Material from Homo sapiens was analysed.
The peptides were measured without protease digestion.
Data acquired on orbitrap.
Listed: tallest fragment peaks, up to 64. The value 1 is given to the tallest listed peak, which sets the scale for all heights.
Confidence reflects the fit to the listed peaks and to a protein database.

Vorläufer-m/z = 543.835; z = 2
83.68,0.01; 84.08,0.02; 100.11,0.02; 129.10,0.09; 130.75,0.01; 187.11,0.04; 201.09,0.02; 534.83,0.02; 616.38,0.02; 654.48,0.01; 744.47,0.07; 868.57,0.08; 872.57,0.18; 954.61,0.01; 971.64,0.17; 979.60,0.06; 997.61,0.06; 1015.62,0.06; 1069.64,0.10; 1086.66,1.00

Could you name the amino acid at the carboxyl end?
A, that is, alanine.

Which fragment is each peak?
{"84.08": "imm(K-NH3)", "187.11": "a2", "201.09": "y2-H2O", "534.83": "parent-H2O^2", "616.38": "y5", "744.47": "y6", "868.57": "b7", "872.57": "y7", "954.61": "y8-NH3", "971.64": "y8", "979.60": "b8-H2O", "997.61": "b8", "1086.66": "parent"}

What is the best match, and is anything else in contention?
DVKKRIKEA (99%)

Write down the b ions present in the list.
b7 and b8.

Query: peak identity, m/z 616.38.
Peak at m/z 616.38, assigned y5: the last 5 residues (RIKEA), charge 1+.

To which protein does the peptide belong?
ATPase MORC2 (MORC2, Q9Y6X9), residues 347 to 355.

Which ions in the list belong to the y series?
y5, y6, y7 and y8.